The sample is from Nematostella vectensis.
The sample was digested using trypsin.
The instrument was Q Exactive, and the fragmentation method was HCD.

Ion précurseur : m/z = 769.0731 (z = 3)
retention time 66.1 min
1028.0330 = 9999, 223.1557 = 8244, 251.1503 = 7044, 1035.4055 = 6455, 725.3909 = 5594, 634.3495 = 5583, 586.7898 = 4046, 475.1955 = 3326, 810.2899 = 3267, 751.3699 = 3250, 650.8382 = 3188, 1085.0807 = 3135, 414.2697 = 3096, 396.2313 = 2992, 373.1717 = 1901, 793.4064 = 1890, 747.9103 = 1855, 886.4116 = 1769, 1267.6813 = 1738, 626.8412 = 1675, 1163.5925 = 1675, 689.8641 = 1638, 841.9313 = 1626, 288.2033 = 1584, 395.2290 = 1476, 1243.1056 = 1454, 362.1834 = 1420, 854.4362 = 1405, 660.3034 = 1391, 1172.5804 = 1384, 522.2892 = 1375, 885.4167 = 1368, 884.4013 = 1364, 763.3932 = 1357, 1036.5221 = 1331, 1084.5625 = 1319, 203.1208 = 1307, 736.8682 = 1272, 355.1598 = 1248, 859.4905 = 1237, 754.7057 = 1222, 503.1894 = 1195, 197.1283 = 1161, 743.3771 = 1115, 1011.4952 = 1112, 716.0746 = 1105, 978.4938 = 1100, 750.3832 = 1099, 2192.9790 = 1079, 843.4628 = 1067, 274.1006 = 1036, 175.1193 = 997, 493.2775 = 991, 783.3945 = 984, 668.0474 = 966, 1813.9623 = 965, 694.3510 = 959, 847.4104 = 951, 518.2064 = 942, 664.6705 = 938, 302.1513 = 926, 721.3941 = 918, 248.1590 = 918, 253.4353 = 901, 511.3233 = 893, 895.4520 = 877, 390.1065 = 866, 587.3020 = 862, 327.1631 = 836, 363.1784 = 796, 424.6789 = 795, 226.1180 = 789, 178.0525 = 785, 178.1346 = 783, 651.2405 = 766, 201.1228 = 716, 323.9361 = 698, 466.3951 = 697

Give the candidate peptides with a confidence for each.
HIEIQVIGDKHGNAVYLNER [confident]

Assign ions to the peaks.
175.12 (y1), 694.35 (y5), 793.41 (y6), 978.49 (y8), 1172.58 (y10), 586.79 (y10++), 650.84 (y11++), 736.87 (y13++), 1028.03 (y18++), 1084.56 (y19++), 251.15 (b2), 493.28 (b4), 721.39 (b13++), 362.18 (b3-H2O), 626.84 (b11-H2O++), 223.16 (a2), 763.39 (p-NH3+++)

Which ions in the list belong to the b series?
b2, b4 and b13.